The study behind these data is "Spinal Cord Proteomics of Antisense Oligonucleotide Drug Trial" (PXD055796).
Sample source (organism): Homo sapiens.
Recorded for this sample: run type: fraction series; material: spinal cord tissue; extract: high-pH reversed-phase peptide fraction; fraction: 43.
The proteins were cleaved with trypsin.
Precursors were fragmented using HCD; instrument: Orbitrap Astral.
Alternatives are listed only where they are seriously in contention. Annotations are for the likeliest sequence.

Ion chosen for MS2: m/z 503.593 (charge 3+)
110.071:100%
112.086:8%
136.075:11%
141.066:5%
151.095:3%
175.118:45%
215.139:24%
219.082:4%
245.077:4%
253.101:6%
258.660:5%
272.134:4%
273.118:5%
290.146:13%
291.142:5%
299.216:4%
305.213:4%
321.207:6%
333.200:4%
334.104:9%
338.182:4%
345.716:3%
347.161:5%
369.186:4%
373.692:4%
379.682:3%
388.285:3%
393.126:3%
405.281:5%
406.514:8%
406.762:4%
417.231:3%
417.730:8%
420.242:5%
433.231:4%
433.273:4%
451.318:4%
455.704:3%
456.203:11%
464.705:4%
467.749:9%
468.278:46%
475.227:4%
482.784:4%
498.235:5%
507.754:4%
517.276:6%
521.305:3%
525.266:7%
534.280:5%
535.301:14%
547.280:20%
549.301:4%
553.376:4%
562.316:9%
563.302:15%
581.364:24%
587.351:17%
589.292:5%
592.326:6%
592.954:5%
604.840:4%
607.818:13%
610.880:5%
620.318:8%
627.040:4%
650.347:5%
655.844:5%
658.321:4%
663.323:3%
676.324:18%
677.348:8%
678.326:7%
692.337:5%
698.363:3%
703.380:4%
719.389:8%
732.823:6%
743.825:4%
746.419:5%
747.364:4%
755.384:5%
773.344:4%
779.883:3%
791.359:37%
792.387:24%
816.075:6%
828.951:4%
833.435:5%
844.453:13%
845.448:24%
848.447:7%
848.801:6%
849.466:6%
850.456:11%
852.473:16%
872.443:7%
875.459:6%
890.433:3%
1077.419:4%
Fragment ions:
imm H: 110.071
imm R-NH3: 112.086
imm Y: 136.075
y1: 175.118
internal-DE: 245.077
y2-H2O: 272.134
y2-NH3: 273.118
y2: 290.146
cleaved tag: 305.213
b4(2+): 417.231
y8-H2O(2+): 455.704
y8-NH3(2+): 456.203
y8(2+): 464.705
b1: 468.278
b6(2+): 525.266
y5: 547.280
a2: 553.376
b2: 581.364
y6-H2O: 658.321
y6: 676.324
y7-H2O: 773.344
y7: 791.359
b4: 833.435
Peptide: (+304.21)-YLHDESGLN(+0.98)R
Confidence: almost certain, 99%
Theoretical neutral mass: 1507.7592 Da
Precursor neutral mass: 1507.757 Da
Order not fixed by the main ion series: G7-L8